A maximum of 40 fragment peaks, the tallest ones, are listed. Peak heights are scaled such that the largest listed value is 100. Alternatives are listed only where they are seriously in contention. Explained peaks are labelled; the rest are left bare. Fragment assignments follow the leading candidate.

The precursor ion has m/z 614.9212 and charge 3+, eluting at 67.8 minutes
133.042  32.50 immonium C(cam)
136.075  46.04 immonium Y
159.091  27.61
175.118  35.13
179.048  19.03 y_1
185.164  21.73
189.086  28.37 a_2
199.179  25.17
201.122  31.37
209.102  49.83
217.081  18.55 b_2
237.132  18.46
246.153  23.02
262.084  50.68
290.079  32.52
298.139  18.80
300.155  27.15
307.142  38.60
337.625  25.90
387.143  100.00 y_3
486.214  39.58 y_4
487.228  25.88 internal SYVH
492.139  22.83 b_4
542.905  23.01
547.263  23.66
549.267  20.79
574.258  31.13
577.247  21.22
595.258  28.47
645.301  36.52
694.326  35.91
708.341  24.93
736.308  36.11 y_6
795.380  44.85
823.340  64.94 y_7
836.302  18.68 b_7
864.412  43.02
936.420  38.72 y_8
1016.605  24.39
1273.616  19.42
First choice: SEDC[Carbamidomethyl]LC[Carbamidomethyl]AALSSYVHAC[Carbamidomethyl] 99%
Modifications: carbamidomethylation on C4, carbamidomethylation on C6 and carbamidomethylation on C16; Calculated mass: 1841.7383 Da; Precursor error: +1.9 ppm; Matched intensity: 38%; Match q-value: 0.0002; Measured neutral mass: 1841.742 Da; Cleavage: one end was not made by the enzyme

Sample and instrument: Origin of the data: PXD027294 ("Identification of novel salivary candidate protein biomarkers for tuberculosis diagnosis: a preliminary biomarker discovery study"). Material from Homo sapiens was analysed. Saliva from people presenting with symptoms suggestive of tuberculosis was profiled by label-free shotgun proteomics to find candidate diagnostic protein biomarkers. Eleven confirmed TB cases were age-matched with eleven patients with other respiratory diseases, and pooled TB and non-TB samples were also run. Experimental condition: material: saliva. The proteins underwent trypsin digestion. Fragmentation was carried out by HCD, with Q Exactive as the instrument.